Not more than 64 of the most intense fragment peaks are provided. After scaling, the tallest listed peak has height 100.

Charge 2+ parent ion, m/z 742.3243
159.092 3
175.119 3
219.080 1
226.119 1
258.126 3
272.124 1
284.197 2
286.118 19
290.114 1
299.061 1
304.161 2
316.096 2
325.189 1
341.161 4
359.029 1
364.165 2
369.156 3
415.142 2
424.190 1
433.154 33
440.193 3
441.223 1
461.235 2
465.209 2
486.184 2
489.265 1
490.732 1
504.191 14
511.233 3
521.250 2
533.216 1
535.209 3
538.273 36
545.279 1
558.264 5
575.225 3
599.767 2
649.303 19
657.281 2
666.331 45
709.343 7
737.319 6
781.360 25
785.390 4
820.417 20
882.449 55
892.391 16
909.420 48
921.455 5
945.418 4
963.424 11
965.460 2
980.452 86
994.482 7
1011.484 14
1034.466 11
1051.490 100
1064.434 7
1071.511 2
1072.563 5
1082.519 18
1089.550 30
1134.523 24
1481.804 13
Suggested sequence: (+27.99)-AWM(+15.99)AAQDQPHER (probable)
Formula: C62H90N20O21S
Monoisotopic mass: 1482.6310 Da
Precursor error: +2.0 ppm
Backbone bonds with an ion: 10 of 11
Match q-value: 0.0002
Taxon: Chlamydomonas reinhardtii
Precursor neutral mass: 1482.634 Da
Stretches of unproven order: A1-W2
Assignments: 1051.49 y9 | 980.45 y8 | 909.42 y7 | 666.33 y5 | 538.27 y4 | 433.15 b3 | 781.36 y6 | 1134.52 y10-CH4SO | 649.30 y5-NH3 | 286.12 b2 | 892.39 y7-NH3 | 504.19 b4 | 1034.47 y9-NH3 | 963.42 y8-NH3 | 440.19 b4-CH4SO | 511.23 b5-CH4SO | 175.12 y1 | 258.13 a2 | 369.16 b3-CH4SO | 159.09 imm. W | 575.23 b5 | 304.16 y2 | 521.25 y4-NH3 | 599.77 y10 2+ | 415.14 b3-H2O | 486.18 b4-H2O | 226.12 internal QP | 424.19 y3-NH3 | 441.22 y3 | 219.08 internal M(+15.99)A | 490.73 y8 2+

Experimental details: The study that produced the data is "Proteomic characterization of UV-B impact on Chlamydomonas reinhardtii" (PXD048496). The sample under study is from Chlamydomonas reinhardtii. The sample: material: cells, membrane-enriched pellet; treatment: UV-B; time: 16 h; medium: High Salt Medium. The protease used was trypsin. The instrument used was Q Exactive HF.